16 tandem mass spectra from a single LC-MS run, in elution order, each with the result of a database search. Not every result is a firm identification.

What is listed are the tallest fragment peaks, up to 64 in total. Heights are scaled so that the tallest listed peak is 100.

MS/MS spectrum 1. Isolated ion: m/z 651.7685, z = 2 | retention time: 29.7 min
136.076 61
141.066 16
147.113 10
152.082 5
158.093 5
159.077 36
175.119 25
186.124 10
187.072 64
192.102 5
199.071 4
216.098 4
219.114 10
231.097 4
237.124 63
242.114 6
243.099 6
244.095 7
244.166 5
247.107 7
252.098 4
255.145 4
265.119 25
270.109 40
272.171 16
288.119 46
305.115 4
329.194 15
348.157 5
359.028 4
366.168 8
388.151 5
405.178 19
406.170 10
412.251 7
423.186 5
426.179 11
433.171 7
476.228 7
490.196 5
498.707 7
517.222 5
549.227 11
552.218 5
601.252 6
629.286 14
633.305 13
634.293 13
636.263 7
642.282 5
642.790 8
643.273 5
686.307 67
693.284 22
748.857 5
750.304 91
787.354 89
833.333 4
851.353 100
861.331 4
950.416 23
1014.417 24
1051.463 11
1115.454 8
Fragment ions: 136.076 imm. Y | 158.093 y1-NH3 | 159.077 a2 | 175.119 y1 | 187.072 b2 | 216.098 internal-TGG | 231.097 internal-ET | 237.124 internal-TY-CO | 247.107 internal-TY-H2O | 255.145 y2-NH3 | 265.119 internal-TY | 270.109 b3-H2O | 272.171 y2 | 288.119 b3 | 329.194 y3 | 348.157 internal-TYT-H2O | 366.168 internal-TYT | 423.186 internal-TYTG | 426.179 y8(2+) | 433.171 b4-H2O | 476.228 y4 | 498.707 y9-H2O(2+) | 549.227 y10-H2O(2+) | 629.286 y6-CH4SO | 636.263 y5 | 686.307 y7-CH4SO | 693.284 y6 | 750.304 y7 | 787.354 y8-CH4SO | 851.353 y8 | 950.416 y9-CH4SO | 1014.417 y9 | 1051.463 y10-CH4SO | 1115.454 y10
Plausible peptides:
1. GETYTGGC(+57.02)M(+15.99)GPR as its M+1 isotope [0.99]

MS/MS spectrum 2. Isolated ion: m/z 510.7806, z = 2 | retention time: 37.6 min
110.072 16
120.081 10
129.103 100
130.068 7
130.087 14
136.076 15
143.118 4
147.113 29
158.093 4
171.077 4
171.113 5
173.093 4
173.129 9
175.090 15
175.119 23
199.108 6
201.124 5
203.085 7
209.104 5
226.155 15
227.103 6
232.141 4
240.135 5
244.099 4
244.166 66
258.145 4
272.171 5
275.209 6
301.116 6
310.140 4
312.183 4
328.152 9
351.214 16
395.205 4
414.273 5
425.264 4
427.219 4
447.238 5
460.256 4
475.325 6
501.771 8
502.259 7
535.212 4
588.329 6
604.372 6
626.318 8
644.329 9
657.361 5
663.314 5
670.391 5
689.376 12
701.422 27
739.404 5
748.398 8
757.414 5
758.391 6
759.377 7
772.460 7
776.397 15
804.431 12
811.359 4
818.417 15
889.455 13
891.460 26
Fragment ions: 120.081 imm. F | 129.103 y1-H2O | 130.087 y1-NH3 | 147.113 y1 | 199.108 b2-NH3 | 226.155 y2-H2O | 244.166 y2 | 301.116 internal-NEG | 414.273 y4 | 501.771 parent-NH3(2+) | 657.361 y6 | 663.314 b6 | 748.398 a7 | 758.391 b7-H2O | 759.377 b7-NH3 | 776.397 b7 | 804.431 y7 | 891.460 y8
Plausible peptides:
1. KSFNEGLPK as its M+1 isotope [0.99]

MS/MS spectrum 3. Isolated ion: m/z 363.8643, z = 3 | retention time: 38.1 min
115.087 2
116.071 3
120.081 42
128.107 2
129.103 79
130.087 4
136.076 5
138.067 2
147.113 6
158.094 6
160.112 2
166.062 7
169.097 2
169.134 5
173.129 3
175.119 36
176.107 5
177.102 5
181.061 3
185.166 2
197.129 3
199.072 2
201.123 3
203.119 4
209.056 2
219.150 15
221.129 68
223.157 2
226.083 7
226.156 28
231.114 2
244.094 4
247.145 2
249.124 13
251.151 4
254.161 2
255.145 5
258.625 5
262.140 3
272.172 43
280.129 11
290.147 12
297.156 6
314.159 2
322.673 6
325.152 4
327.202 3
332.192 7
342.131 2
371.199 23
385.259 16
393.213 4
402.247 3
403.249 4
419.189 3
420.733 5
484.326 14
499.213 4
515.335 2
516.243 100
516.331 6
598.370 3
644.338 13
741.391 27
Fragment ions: 120.081 imm. F | 158.094 y1-NH3 | 169.134 internal-VP-CO | 175.119 y1 | 197.129 internal-VP | 219.150 internal-FV-CO | 221.129 a2 | 226.156 internal-PK | 231.114 b2-H2O | 247.145 internal-FV | 249.124 b2 | 258.625 y4(2+) | 290.147 y2 | 314.159 y5-NH3(2+) | 322.673 y5(2+) | 342.131 internal-PED | 371.199 y6(2+) | 419.189 y3 | 420.733 y7(2+) | 499.213 y4-NH3 | 516.243 y4 | 644.338 y5 | 741.391 y6
Plausible peptides:
1. TFVPKPEDR as its M+1 isotope [0.99]

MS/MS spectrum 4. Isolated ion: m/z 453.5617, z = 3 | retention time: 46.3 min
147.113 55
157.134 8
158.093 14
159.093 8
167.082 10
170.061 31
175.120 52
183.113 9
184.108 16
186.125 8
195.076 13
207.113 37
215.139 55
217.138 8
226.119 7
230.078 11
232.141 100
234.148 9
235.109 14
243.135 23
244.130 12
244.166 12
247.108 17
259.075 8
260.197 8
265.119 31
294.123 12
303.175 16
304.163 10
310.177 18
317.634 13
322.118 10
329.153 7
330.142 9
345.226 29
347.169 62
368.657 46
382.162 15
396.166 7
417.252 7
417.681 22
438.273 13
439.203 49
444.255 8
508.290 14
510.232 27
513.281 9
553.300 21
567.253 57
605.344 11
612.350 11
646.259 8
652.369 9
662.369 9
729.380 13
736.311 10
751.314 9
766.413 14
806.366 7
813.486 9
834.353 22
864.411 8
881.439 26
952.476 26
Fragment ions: 147.113 y1 | 215.139 a2 | 243.135 b2 | 310.177 y2 | 438.273 y3 | 553.300 y4 | 652.369 y5 | 766.413 y6 | 864.411 y7-NH3 | 881.439 y7 | 952.476 y8
Plausible peptides:
1. LEYADNVDKYK as its M+1 isotope [0.99]

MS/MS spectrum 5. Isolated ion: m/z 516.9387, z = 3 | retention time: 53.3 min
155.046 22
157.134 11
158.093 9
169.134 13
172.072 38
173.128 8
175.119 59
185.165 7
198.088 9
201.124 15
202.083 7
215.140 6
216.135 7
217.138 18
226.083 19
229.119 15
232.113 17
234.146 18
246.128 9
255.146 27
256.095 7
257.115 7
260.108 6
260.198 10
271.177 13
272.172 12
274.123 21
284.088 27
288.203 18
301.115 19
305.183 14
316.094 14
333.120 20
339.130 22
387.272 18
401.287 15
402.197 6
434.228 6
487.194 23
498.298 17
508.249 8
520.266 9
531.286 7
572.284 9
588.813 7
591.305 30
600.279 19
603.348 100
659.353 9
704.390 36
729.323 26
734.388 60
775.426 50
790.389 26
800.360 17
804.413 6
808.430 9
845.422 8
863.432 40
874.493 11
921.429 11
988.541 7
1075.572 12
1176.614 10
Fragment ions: 158.093 y1-NH3 | 175.119 y1 | 246.128 a2 | 274.123 b2 | 402.197 internal-VTSN | 520.266 y3 | 588.813 y10(2+) | 591.305 y4 | 704.390 y5 | 775.426 y6 | 845.422 b8 | 874.493 y7 | 988.541 y8 | 1075.572 y9 | 1176.614 y10
Plausible peptides:
1. LC(+57.02)VTSNVALAK(+57.02)C(+57.02)R [0.90]

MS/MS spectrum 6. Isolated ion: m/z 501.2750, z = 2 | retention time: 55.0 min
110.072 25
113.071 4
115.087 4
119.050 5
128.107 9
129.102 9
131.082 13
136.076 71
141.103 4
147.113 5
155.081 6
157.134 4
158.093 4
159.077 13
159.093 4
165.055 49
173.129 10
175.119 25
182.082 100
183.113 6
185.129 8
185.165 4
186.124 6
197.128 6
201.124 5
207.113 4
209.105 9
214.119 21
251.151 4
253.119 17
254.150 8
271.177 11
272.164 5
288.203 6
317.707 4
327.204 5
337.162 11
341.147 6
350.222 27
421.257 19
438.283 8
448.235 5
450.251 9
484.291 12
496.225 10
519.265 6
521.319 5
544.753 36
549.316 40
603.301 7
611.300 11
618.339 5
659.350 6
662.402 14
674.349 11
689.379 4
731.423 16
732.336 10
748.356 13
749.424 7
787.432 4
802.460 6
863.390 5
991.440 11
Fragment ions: 158.093 y1-NH3 | 175.119 y1 | 186.124 a2 | 214.119 b2 | 271.177 y2-NH3 | 288.203 y2 | 327.204 b3 | 674.349 y6 | 787.432 y7
Plausible peptides:
1. VNIAGEEIR as its M+1 isotope [0.75]

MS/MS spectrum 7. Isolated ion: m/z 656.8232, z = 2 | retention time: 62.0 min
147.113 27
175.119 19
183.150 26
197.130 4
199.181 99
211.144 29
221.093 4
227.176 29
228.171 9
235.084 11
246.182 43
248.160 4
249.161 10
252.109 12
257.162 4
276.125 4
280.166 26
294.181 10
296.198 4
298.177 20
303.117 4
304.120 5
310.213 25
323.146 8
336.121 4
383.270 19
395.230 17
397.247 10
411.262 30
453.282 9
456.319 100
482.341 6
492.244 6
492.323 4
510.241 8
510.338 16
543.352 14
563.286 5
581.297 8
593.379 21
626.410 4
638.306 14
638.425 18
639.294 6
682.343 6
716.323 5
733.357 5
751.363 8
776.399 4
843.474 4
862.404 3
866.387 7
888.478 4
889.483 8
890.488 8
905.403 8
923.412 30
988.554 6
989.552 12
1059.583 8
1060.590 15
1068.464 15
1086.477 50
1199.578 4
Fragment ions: none
Plausible peptides: none found

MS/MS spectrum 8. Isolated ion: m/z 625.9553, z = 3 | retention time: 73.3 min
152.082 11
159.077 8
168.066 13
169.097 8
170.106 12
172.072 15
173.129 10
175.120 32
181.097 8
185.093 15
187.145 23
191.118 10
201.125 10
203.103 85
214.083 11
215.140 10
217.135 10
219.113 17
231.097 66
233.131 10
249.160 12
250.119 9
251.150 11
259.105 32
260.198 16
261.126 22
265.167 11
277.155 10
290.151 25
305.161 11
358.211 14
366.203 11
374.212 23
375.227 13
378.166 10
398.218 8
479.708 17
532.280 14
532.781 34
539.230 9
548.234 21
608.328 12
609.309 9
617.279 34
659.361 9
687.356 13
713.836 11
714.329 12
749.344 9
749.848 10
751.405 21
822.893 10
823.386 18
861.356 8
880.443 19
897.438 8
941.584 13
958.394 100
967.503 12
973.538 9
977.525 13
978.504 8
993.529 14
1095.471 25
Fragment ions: 175.120 y1 | 203.103 a2 | 231.097 b2 | 290.151 internal-FAA | 378.166 b3 | 398.218 internal-FLH | 479.708 y8(2+) | 539.230 y9-H2O(2+) | 548.234 y9(2+) | 617.279 y5 | 713.836 y12(2+) | 749.344 y13(2+) | 749.848 y13(2+) 13C | 822.893 y14(2+) | 861.356 y7 | 958.394 y8 | 1095.471 y9
Plausible peptides:
1. TEFAAFLHPEDHSSMR as its M+1 isotope [0.99]

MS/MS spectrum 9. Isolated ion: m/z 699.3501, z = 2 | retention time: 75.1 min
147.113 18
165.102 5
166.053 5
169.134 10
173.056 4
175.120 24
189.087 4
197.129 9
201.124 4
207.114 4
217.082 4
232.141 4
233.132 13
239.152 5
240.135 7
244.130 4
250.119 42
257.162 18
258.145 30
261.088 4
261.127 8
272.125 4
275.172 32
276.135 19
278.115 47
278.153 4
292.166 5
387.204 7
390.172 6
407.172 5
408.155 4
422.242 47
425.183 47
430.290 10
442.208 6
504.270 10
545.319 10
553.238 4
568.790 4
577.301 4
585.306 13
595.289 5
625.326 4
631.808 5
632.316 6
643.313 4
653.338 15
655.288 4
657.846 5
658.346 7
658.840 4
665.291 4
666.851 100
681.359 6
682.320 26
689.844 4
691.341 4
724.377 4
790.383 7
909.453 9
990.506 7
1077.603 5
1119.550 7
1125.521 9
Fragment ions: 175.120 y1 | 197.129 b2-CH4SO | 233.132 a2 | 261.127 b2 | 390.172 b3 | 430.290 y3 | 504.270 y8(2+) | 545.319 y4 | 568.790 y9(2+) | 625.326 y10(2+) | 643.313 y5-NH3 | 666.851 parent-CH4SO(2+) | 689.844 parent-H2O(2+) | 790.383 y6-NH3 | 990.506 y8-NH3 | 1119.550 y9-NH3
Plausible peptides:
1. M(+15.99)LESLFDDVRR as its M+1 isotope [0.99]

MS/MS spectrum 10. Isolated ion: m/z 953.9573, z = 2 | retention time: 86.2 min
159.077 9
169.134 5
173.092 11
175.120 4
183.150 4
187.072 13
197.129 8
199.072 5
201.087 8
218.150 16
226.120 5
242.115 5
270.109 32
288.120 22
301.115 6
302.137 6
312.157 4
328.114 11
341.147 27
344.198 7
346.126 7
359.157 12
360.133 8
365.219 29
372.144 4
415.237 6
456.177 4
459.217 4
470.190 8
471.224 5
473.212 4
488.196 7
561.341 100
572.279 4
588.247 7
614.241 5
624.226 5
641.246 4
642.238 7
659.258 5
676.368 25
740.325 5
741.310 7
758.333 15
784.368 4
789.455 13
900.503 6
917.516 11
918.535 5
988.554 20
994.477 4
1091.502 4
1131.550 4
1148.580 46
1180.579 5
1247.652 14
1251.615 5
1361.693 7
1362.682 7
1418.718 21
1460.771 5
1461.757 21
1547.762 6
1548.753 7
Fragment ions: 159.077 a2 | 169.134 internal-PV-CO | 173.092 internal-AT | 187.072 b2 | 197.129 internal-PV | 201.087 internal-AE | 218.150 y2 | 270.109 b3-H2O | 288.120 b3 | 301.115 internal-EGN | 302.137 internal-TAE | 312.157 internal-DPV | 341.147 b4-H2O | 344.198 internal-PVF | 359.157 b4 | 360.133 internal-C(+57.02)AQ | 365.219 y3 | 415.237 internal-PVFA | 470.190 b5-H2O | 488.196 b5 | 561.341 y5 | 642.238 b7-NH3 | 676.368 y6 | 740.325 b8-H2O | 741.310 b8-NH3 | 758.333 b8 | 789.455 y7 | 917.516 y8 | 988.554 y9 | 1131.550 y10-NH3 | 1148.580 y10 | 1247.652 y11 | 1361.693 y12 | 1418.718 y13 | 1547.762 y14 | 1548.753 y14 13C
Plausible peptides:
1. DATAEGNVC(+57.02)AQIDPVFAK as its M+1 isotope [0.99]

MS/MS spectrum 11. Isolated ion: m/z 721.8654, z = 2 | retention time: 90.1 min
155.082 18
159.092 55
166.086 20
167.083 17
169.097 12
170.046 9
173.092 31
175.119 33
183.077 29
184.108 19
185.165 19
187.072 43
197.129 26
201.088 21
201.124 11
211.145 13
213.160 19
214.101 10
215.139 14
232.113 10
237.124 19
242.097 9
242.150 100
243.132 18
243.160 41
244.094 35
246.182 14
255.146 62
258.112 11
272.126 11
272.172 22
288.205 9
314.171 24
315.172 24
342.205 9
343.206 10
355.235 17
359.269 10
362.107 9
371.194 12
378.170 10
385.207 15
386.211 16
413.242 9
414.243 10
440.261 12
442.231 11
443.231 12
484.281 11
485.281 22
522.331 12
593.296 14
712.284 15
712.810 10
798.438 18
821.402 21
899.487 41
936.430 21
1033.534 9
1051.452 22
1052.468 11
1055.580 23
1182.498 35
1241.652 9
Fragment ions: 173.092 a2 | 183.077 b2-H2O | 201.088 b2 | 246.182 y2 | 258.112 b3 | 359.269 y3 | 522.331 y4 | 798.438 y6 | 899.487 y7 | 1055.580 y9 | 1241.652 y11
Plausible peptides:
1. EAGEGVTFEYLVK as its M+1 isotope [0.99]

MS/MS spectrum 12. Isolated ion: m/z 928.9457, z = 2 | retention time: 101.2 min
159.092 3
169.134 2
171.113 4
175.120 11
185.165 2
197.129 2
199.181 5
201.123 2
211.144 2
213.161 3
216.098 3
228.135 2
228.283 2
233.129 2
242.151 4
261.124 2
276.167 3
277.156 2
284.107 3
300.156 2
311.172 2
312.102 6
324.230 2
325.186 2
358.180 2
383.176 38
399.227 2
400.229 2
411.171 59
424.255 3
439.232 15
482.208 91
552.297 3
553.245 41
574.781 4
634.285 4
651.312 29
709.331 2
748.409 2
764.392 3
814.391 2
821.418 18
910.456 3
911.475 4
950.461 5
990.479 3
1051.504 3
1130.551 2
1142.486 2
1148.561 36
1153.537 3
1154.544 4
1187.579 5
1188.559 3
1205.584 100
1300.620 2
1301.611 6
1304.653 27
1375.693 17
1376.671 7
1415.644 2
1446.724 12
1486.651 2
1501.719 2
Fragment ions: 171.113 internal-AV | 175.120 y1 | 211.144 internal-LP | 228.135 internal-AVG | 242.151 internal-AVA | 276.167 y2 | 284.107 a3 | 300.156 internal-EGL | 312.102 b3 | 325.186 internal-AVGP | 383.176 a4 | 411.171 b4 | 439.232 y3 | 482.208 b5 | 553.245 b6 | 574.781 y10(2+) | 634.285 y5-NH3 | 651.312 y5 | 709.331 b8 | 764.392 y6 | 821.418 y7 | 950.461 y8 | 1051.504 y9 | 1130.551 y10-H2O | 1148.561 y10 | 1187.579 y11-H2O | 1205.584 y11 | 1304.653 y12 | 1375.693 y13 | 1446.724 y14
Plausible peptides:
1. C(+39.99)PAVAAVGPTEGLPDYTR [0.70]

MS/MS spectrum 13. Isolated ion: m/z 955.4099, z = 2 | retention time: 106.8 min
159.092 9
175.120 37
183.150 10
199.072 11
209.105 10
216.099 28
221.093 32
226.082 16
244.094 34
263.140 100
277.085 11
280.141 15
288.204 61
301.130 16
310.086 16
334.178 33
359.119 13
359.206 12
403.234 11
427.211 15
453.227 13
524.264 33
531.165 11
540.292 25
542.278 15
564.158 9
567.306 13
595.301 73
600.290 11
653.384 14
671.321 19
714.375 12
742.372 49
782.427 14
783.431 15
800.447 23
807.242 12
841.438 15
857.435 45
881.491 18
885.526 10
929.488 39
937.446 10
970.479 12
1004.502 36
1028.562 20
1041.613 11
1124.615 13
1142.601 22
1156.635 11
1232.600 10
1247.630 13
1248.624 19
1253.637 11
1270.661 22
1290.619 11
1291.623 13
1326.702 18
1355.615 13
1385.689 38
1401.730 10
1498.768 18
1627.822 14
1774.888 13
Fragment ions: 216.099 a2 | 226.082 b2-H2O | 244.094 b2 | 263.140 y2 | 280.141 internal-HAA | 334.178 y3 | 359.119 b3 | 427.211 internal-AFHA | 453.227 internal-PAFH | 524.264 internal-PAFHA | 531.165 b5 | 542.278 y5 | 595.301 internal-PAFHAA | 807.242 b7 | 857.435 y8 | 1004.502 y9 | 1232.600 y11
Plausible peptides:
1. NEDGDM(+15.99)EVFPAFHAAPF [0.99]

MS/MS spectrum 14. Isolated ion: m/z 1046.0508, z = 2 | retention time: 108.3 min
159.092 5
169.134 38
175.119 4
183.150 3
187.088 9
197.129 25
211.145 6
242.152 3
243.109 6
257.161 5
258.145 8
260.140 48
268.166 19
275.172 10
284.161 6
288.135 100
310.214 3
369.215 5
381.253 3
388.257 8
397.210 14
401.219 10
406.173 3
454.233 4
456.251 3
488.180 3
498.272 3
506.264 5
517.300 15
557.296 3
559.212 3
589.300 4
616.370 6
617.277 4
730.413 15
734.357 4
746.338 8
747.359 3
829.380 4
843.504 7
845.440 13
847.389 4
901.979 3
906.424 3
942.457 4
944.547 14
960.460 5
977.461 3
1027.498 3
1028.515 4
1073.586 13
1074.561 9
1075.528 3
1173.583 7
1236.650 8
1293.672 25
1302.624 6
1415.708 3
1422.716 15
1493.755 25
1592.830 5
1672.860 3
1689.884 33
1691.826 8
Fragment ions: 159.092 imm. W | 169.134 internal-PV-CO | 183.150 internal-LP-CO | 197.129 internal-PV | 211.145 internal-LP | 242.152 internal-IQ | 257.161 y2-H2O | 258.145 y2-NH3 | 260.140 a2 | 268.166 internal-PVA | 275.172 y2 | 288.135 b2 | 310.214 internal-LPV | 381.253 internal-LPVA | 388.257 y3 | 397.210 internal-PVAE | 401.219 b3 | 454.233 internal-PVAEG | 498.272 b4 | 517.300 y4 | 616.370 y5 | 730.413 y6 | 843.504 y7 | 845.440 y15(2+) | 901.979 y16(2+) | 944.547 y8 | 1073.586 y9 | 1236.650 y10 | 1293.672 y11 | 1422.716 y12 | 1493.755 y13 | 1592.830 y14 | 1672.860 y15-NH3 | 1689.884 y15
Plausible peptides:
1. TWLPVAEGYETLNVEIQK as its M+1 isotope [0.99]

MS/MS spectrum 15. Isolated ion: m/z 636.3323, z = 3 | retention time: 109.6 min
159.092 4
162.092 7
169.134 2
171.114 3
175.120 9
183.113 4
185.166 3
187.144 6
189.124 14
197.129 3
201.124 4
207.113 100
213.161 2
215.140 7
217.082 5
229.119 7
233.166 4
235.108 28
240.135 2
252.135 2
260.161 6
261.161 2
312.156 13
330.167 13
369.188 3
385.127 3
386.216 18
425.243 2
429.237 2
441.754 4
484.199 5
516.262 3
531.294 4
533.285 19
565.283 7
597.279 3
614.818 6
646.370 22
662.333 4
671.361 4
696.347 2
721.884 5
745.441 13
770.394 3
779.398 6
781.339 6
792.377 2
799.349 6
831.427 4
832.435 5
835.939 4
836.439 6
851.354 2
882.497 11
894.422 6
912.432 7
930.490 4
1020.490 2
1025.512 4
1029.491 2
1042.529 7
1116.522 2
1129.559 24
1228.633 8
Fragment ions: 175.120 y1 | 185.166 internal-LV-CO | 187.144 internal-TL-CO | 197.129 internal-TL-H2O | 201.124 internal-LD-CO | 207.113 a2 | 213.161 internal-LV | 215.140 internal-TL | 217.082 internal-DT | 229.119 internal-LD | 233.166 internal-FL-CO | 235.108 b2 | 261.161 internal-FL | 312.156 internal-LDT-H2O | 330.167 internal-LDT | 369.188 y3-NH3 | 385.127 internal-SC(+57.02)H | 386.216 y3 | 429.237 internal-DTLV | 441.754 y7(2+) | 484.199 internal-VSC(+57.02)H | 516.262 y4-NH3 | 533.285 y4 | 565.283 y9(2+) | 614.818 y10(2+) | 646.370 y5 | 671.361 y11(2+) | 721.884 y12(2+) | 745.441 y6 | 770.394 y13-H2O(2+) | 779.398 y13(2+) | 835.939 y14(2+) | 836.439 y14(2+) 13C | 882.497 y7 | 1042.529 y8 | 1129.559 y9 | 1228.633 y10
Plausible peptides:
1. SFLDTLVSC(+57.02)HVIFPNR as its M+2 isotope [0.99]

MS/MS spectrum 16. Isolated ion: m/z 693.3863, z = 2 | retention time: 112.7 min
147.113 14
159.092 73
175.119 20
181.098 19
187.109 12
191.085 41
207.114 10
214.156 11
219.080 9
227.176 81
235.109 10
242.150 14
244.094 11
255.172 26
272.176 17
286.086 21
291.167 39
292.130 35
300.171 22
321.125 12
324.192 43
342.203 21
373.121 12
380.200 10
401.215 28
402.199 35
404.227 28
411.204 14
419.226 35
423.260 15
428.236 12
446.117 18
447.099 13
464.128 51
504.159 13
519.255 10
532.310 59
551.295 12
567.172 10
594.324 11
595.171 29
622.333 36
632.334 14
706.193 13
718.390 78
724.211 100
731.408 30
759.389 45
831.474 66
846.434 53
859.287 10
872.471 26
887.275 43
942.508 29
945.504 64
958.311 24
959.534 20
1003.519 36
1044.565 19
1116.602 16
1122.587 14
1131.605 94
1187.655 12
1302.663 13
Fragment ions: 175.119 y1 | 227.176 a2 | 255.172 b2 | 324.192 b3-H2O | 342.203 b3 | 404.227 y3 | 423.260 b4-H2O | 519.255 y4 | 632.334 y5 | 731.408 y6 | 846.434 y7 | 945.504 y8 | 1044.565 y9 | 1131.605 y10
Plausible peptides:
1. (+42.01)-LVSVVDVIDQTR [0.80]

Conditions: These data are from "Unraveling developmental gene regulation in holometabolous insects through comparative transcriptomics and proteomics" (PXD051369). Sample species: Bombyx mori. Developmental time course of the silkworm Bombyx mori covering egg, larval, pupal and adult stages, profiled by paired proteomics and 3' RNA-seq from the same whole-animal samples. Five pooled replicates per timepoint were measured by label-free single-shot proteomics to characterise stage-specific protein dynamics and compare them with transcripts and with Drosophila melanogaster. Cryo-milled whole animals lysed in LDS/DTT, short NuPAGE gel run, in-gel trypsin digestion, C18 StageTips; 50 cm C18 nanoLC, Orbitrap Exploris 480, positive mode, top-20 DDA; MaxQuant LFQ. Proteins were cut into peptides with trypsin. Spectra from Orbitrap Exploris 480, fragmentation method HCD.